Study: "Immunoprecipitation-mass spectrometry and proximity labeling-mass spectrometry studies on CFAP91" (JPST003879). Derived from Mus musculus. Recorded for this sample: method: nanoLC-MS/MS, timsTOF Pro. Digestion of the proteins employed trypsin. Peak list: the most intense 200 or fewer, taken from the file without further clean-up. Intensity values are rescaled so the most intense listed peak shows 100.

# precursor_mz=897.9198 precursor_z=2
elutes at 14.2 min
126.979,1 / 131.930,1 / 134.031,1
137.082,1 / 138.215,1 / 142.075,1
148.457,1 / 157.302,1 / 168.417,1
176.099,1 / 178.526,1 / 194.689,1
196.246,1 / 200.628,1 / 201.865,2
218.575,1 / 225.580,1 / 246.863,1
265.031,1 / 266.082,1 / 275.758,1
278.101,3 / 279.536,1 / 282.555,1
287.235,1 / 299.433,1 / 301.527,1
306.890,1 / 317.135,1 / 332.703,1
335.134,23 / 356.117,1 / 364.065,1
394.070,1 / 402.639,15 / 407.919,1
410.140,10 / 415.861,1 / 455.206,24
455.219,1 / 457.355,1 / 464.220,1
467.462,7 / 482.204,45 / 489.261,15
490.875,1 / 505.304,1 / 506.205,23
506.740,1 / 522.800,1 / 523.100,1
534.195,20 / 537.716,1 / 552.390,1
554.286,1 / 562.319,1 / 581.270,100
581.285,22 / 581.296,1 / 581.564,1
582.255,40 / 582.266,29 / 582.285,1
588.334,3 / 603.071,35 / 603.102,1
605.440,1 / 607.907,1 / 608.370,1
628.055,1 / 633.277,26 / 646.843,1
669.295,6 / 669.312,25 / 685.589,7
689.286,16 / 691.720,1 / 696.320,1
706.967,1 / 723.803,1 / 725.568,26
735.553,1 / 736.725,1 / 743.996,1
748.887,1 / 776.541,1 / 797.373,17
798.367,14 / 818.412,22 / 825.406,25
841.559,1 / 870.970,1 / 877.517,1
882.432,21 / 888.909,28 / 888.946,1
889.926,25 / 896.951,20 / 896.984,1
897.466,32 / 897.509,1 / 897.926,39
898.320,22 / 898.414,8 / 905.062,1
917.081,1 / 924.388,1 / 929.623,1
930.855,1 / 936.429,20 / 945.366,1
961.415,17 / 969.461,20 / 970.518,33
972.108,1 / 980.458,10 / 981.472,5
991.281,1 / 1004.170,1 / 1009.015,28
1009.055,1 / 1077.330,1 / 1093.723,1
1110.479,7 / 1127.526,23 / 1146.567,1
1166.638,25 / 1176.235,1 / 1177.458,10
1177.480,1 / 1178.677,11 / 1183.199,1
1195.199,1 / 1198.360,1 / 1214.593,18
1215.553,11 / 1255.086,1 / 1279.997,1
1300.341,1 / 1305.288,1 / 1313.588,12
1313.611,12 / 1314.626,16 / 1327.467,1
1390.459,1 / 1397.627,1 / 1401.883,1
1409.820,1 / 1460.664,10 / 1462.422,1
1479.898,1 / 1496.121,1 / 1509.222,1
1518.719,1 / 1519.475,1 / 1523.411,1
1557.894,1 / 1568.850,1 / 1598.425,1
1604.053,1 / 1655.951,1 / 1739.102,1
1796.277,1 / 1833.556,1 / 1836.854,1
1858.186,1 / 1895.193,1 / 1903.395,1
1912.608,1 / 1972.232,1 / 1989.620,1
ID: (+57.02)-GYGFVSFYNDVDVQK
Confidence: low
Could also be: nothing close
Fragment assignments:
  581.270 b(5)
  482.204 b(4)
  888.909 parent-18^2+
  1127.526 y(9)
  335.134 b(3)
  797.373 b(7)-18
  489.261 y(4)
  1313.611 y(11)
  980.458 y(8)
  588.334 y(5)